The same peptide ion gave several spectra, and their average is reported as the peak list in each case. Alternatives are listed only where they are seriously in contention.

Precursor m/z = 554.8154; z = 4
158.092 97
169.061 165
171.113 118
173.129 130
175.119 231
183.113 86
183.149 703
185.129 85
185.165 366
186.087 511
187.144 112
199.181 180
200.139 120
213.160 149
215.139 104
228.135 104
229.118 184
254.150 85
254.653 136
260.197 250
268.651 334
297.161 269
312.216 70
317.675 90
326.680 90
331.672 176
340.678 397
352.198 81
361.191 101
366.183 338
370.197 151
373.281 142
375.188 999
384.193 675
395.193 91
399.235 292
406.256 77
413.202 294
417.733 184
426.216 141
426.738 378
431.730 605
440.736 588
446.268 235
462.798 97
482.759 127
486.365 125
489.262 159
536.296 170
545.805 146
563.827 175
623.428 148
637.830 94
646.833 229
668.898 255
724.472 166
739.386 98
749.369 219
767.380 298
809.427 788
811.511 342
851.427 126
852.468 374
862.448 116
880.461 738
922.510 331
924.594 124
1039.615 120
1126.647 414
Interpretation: RIEHGSSLPISDLSTHIILK
Conf.: 99%
Formula: C98H166N28O30 | Theoretical neutral mass: 2215.2325 Da | Explained intensity: 62% | Bond coverage: 16 of 19 | From protein: AsmA family protein YhjG (yhjG, P37645)
Annotation:
y_2: 260.20
y_3: 373.28
y_3(2+): 187.14
y_4: 486.37
y_5: 623.43
y_5(2+): 312.22
y_6: 724.47
y_7: 811.51
y_7(2+): 406.26
y_8: 924.59
y_8(2+): 462.80
y_9: 1039.62
y_10: 1126.65
y_10(2+): 563.83
y_12(2+): 668.90
y_12(3+): 446.27
b_3: 399.24
b_4: 536.30
b_4(2+): 268.65
b_5(2+): 297.16
b_6(2+): 340.68
b_7: 767.38
b_7(2+): 384.19
b_8: 880.46
b_8(2+): 440.74
b_9(2+): 489.26
b_10(2+): 545.81
b_12(2+): 646.83
b_6-18(2+): 331.67
b_7-18: 749.37
b_7-18(2+): 375.19
b_8-18: 862.45
b_8-18(2+): 431.73
b_12-18(2+): 637.83
a_7: 739.39
a_8: 852.47
internal DL: 229.12
internal THI: 352.20
internal PISD: 413.20

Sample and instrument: Source species: Escherichia coli. MS/MS fragmentation: HCD.